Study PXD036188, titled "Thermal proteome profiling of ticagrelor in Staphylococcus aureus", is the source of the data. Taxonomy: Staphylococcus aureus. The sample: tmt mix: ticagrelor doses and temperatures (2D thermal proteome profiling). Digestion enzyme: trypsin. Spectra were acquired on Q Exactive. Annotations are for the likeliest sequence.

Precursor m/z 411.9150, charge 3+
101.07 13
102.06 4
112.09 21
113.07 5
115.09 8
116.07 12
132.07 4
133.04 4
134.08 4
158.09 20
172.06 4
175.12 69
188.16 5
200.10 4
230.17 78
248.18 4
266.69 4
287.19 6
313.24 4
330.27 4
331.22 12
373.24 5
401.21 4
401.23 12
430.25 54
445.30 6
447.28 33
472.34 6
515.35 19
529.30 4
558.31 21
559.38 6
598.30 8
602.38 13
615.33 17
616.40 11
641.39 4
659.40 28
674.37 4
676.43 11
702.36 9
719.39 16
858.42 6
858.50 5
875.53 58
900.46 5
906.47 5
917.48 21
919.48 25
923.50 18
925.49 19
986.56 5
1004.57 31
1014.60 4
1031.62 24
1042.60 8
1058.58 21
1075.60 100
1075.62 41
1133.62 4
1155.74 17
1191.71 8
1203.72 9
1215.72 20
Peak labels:
y1: 175.12
y2++: 266.69
y4: 676.43
y6: 875.53
b2: 430.25
b3: 558.31
b4: 615.33
b5: 702.36
y1-NH3: 158.09
y2-NH3: 515.35
y3-NH3: 602.38
y4-NH3: 659.40
y6-NH3: 858.50
b4-NH3: 598.30
b6-NH3: 1042.60
a1: 331.22
a5: 674.37
immonium Q: 101.07
immonium E: 102.06
immonium R-NH3: 112.09
intact tag: 230.17
Best match: [TMT6plex]-EAQGSK[TMT6plex]R - very strong, 99%
Monoisotopic mass: 1232.7243 Da
Precursor mass error: -0.9 ppm
Bonds covered: 6 of 6
Protein match: Adapter protein MecA (mecA, P60184)
Protein positions: 125-131
Protein's organism: Staphylococcus aureus